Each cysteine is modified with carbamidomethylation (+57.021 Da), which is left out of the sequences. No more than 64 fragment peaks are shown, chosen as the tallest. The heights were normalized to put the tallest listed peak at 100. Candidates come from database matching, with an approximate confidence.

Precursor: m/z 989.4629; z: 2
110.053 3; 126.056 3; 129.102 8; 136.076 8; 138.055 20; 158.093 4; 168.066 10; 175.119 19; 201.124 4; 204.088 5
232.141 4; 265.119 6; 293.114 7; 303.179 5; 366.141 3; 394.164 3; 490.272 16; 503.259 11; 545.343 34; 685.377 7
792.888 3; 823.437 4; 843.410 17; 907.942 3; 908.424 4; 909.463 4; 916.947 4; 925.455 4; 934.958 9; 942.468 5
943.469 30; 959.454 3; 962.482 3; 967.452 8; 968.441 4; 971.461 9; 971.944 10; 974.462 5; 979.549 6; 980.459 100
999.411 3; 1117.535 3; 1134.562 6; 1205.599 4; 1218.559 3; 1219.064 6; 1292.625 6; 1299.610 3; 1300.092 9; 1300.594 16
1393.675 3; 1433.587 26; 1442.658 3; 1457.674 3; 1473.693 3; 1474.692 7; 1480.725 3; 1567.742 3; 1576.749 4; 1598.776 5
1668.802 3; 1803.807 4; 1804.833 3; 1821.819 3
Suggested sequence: YETSSTSAGDRYDSLLGR (90%)
Calculated mass: 1976.9076 Da; Mass error: +1.9 ppm; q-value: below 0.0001; Protein: Protein phosphatase 1 regulatory subunit 12A (PPP1R12A, O14974); Protein positions: 890-907; Organism: Homo sapiens; Order not fixed by the main ion series: S4-R11, Y12-D13, S14-L16
Assignments:
980.46	parent-H2O²⁺
545.34	y5
1433.59	b13
175.12	y1
843.41	y16²⁺
136.08	immonium Y
293.11	b2
1134.56	y10-NH3
1292.63	y12-NH3
265.12	a2
1803.81	b17
823.44	y7
201.12	int. SL
232.14	y2
1205.60	y11-NH3
158.09	y1-NH3
1393.68	y13-NH3
1567.74	y15-NH3
792.89	y15²⁺
907.94	y17²⁺
394.16	b3
1668.80	y16-NH3

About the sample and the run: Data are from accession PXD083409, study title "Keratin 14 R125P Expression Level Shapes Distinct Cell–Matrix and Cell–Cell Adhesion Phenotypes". The specimen is from Homo sapiens. Sample details: material: integrin adhesion complexes from keratinocytes; time: 72 h culture; extract: DTBP-crosslinked integrin adhesion complex isolation, in-gel trypsin digestion. Proteins were cut into peptides with trypsin. Source instrument: Q Exactive HF.